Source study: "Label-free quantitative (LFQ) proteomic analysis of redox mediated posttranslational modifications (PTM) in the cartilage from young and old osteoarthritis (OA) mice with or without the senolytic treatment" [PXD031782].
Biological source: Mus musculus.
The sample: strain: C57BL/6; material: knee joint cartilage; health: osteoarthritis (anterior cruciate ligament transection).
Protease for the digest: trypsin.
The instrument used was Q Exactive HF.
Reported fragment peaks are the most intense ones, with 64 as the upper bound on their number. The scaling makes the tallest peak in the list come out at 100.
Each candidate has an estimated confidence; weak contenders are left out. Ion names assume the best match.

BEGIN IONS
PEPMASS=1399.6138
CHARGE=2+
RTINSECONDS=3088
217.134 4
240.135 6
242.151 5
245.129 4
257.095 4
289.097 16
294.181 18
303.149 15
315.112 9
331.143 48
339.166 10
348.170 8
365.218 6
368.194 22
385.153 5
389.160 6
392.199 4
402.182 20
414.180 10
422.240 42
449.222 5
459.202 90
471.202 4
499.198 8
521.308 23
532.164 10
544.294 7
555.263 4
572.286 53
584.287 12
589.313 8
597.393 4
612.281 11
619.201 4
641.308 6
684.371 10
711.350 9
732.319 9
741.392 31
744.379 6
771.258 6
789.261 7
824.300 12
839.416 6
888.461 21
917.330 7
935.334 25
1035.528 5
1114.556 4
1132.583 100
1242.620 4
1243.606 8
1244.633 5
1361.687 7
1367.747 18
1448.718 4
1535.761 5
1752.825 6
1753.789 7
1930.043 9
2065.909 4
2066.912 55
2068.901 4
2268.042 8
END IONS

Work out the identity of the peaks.
y2	294.181
y3	365.218
y4	422.240
y5	521.308
y6	684.371
y7	741.392
y8	888.461
y9	1035.528
y10	1132.583
y12	1361.687
y13	1448.718
y14	1535.761
y19	2066.912
b2	331.143
b3	459.202
b4	572.286
b5	732.319
y11-NH3	1243.606
b4-NH3	555.263
a2	303.149
a4	544.294
internal PF-CO	217.134
internal QL	242.151
internal PF	245.129
internal C(+57.02)Q	289.097
internal C(+57.02)PG	315.112
internal PFF	392.199
internal C(+57.02)QL	402.182
internal PFFG	449.222
internal PGC(+57.02)GC(+57.02)	532.164
internal PFFGY	612.281
internal PFFGYV	711.350

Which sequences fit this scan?
1. (+57.02)-LC(+57.02)QLC(+57.02)PGC(+57.02)GC(+57.02)SSTQPFFGYVGAFK (strong, 90%)

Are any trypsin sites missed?
No site was missed.

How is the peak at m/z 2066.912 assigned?
At m/z 2066.912: y19, corresponding to the last 19 residues (PGCGCSSTQPFFGYVGAFK), charge 1+.

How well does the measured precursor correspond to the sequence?
The theoretical m/z is 1399.6133, which gives an error of +0.3 ppm.

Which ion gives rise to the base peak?
mz=1132.583; ion=y10; description=the last 10 residues (PFFGYVGAFK), charge 1+